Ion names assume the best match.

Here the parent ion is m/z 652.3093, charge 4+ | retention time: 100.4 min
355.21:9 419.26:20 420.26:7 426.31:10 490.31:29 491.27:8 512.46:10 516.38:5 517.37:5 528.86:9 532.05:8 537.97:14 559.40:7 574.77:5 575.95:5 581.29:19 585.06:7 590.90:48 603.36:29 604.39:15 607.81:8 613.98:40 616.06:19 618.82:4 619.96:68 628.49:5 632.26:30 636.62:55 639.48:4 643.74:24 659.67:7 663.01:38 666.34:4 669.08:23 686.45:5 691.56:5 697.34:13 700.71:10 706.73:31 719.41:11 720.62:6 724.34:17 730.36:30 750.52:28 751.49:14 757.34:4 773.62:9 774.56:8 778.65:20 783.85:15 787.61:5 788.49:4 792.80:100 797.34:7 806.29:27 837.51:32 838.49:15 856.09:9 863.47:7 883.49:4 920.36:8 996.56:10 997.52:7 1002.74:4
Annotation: {"y3+": 419.26, "y3+ M+1": 420.26, "y4+": 490.31, "y4+ M+1": 491.27, "y8++": 512.46, "y13+++": 537.97, "b3+": 559.40, "b12+++": 590.90, "y5+": 603.36, "y5+ M+1": 604.39, "b8++": 616.06, "b13+++": 619.96, "b9++": 666.34, "b15+++": 706.73, "b4+": 719.41, "b16+++": 730.36, "y6+": 750.52, "y6+ M+1": 751.49, "y12++": 757.34, "b11++": 792.80, "y7+": 837.51, "y7+ M+1": 838.49, "b6+": 996.56, "b6+ M+1": 997.52, "b14++": 1002.74}
Match: [TMT6plex]-TVEC[Carbamidomethyl]YNPHTDHWSFLAPM[Oxidation]R
Conf.: 99%
Modifications: a TMT 6/10/11-plex tag on the N-terminus, carbamidomethylation on C4 and oxidation on M18
Mass error: +1.4 ppm
Share of listed intensity explained: 53%
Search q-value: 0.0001
Precursor neutral mass: 2605.208 Da

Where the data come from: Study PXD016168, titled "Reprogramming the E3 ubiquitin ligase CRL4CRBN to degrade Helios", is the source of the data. Source organism: Homo sapiens. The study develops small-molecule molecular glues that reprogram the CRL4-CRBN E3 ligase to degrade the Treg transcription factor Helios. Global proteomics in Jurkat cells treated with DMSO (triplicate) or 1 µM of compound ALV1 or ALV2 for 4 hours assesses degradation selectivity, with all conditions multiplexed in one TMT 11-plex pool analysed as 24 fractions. The sample: run type: fraction series; strain: Jurkat; material: cells; health: T-cell acute lymphoblastic leukemia cell line; time: 4 hours; tmt channels: vehicle (DMSO) x3, ALV1 1 µM, ALV2 1 µM; fraction: 19. The peptides come from proteins digested with trypsin. Instrument: Orbitrap Fusion Lumos; fragmentation: CID. Fragment m/z values are accurate only to about 0.5.